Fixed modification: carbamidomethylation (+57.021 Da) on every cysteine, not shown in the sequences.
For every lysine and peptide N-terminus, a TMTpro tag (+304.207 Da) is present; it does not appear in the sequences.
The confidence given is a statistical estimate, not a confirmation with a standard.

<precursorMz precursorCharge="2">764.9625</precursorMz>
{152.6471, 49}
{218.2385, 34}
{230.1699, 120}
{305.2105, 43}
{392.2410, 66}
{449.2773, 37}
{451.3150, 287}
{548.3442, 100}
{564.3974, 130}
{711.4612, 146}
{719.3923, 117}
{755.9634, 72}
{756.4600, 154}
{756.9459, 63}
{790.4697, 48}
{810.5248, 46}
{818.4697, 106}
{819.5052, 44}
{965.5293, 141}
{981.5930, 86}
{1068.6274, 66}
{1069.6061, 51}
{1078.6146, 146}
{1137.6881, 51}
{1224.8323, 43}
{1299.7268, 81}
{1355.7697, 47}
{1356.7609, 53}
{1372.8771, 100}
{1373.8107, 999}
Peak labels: tag ion (305.2105) | b1 (392.2410) | y1 (451.3150) | y2 (564.3974) | y3 (711.4612) | b5 (719.3923) | precursor-H2O²⁺ (755.9634) | precursor-NH3²⁺ (756.4600) | a6 (790.4697) | y4 (810.5248) | b6 (818.4697) | b7 (965.5293) | y6 (981.5930) | b8 (1078.6146) | y8 (1137.6881)
Sequence: SGVGNVFIK
Confidence: 0.99
Modified residues: only the fixed ones; Molecular formula: C58[13C]14H119N13[15N]4O18; Precursor mass error: -10.8 ppm; Backbone bonds with an ion: 6 of 8; Neutral mass: 1527.910 Da; Order not shown by the fragments: G2-V3, G4-N5

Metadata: The study's record names Homo sapiens and Bos taurus. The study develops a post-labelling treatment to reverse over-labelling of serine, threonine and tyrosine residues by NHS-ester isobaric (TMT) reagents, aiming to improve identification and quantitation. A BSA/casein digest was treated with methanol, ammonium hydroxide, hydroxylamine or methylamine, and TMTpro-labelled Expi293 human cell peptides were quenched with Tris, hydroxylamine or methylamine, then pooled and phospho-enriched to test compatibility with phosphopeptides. Experimental condition: strain: Expi293; material: cell line tryptic peptides; treatment: Tris quench. Enzymatic digestion was performed using trypsin. Fragmentation by HCD; spectra measured on Orbitrap Ascend.